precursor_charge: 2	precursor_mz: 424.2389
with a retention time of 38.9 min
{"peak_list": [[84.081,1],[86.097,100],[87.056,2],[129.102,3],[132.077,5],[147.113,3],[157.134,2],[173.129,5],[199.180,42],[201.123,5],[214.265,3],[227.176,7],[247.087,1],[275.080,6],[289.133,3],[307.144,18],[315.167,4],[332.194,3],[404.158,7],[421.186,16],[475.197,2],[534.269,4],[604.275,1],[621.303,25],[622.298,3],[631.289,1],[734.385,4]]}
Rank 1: LLSINC[Carbamidomethyl]K [0.99]
Modified residues: carbamidomethylation on C6 | Chemical formula: C36H66N10O11S | Monoisotopic mass: 846.4633 Da | Precursor error: -0.1 ppm | Share of listed intensity explained: 94% | Residues the ladder does not order: none
Fragment matches: 84.081 [imm K-NH3] | 86.097 [imm L/I] | 87.056 [imm N] | 129.102 [y(1)-H2O] | 147.113 [y(1)] | 173.129 [LS-CO internal] | 199.180 [a(2)] | 201.123 [LS internal] | 227.176 [b(2)] | 247.087 [NC[Carbamidomethyl]-CO internal] | 275.080 [NC[Carbamidomethyl] internal] | 289.133 [y(2)-H2O] | 307.144 [y(2)] | 315.167 [SIN internal] | 404.158 [y(3)-NH3] | 421.186 [y(3)] | 475.197 [SINC[Carbamidomethyl] internal] | 534.269 [y(4)] | 604.275 [y(5)-NH3] | 621.303 [y(5)] | 734.385 [y(6)]

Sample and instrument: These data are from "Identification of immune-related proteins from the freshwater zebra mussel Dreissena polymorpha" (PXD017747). Source species: Dreissena polymorpha. The proteins had been digested by trypsin. Spectrometer: Q Exactive HF.